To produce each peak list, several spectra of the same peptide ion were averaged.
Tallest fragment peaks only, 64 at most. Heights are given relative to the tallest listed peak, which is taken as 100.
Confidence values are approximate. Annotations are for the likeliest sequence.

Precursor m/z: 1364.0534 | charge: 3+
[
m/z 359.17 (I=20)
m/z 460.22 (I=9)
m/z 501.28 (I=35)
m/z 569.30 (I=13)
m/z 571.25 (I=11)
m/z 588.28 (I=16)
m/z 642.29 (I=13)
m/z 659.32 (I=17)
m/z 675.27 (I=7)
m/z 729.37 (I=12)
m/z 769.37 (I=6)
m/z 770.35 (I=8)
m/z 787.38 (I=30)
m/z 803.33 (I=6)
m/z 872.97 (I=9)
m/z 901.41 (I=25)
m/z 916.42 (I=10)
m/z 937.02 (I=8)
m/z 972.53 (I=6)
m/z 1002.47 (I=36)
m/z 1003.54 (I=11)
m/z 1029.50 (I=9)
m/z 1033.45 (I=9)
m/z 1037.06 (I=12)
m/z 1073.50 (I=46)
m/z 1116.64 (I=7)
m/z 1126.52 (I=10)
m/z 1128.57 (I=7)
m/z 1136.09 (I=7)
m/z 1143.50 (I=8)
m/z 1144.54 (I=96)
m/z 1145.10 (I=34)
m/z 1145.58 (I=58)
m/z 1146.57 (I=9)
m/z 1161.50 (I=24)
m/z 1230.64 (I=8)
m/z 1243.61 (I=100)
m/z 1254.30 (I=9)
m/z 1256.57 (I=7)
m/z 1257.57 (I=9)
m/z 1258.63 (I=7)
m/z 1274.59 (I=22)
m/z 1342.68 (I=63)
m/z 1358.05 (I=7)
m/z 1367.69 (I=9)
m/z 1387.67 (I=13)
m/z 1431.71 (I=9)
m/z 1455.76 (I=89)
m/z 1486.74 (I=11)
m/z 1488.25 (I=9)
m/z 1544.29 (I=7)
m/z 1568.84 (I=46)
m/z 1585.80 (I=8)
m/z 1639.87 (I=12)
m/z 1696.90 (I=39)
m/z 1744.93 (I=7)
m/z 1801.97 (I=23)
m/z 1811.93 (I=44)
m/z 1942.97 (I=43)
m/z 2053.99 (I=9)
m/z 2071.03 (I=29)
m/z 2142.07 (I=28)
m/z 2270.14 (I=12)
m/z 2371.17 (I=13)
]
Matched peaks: 1003.54 -> y10, 1116.64 -> y11 +I, 1801.97 -> y17, 569.30 -> b5, 1744.93 -> b17, 872.97 -> b17++, 937.02 -> b18++ +K, 972.53 -> b19++ +A, 1037.06 -> b20++ +E, 1145.10 -> b22++ +SE, 1544.29 -> b29++, 1136.09 -> b22-H2O++, 1358.05 -> parent-H2O+++
Proposed peptide: SIRPDIIVNAAAHTAVDKAESEPEFAQLINATSVEAIAK [about even, 60%]

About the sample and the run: Sample origin: Escherichia coli. Fragment ions were generated by HCD.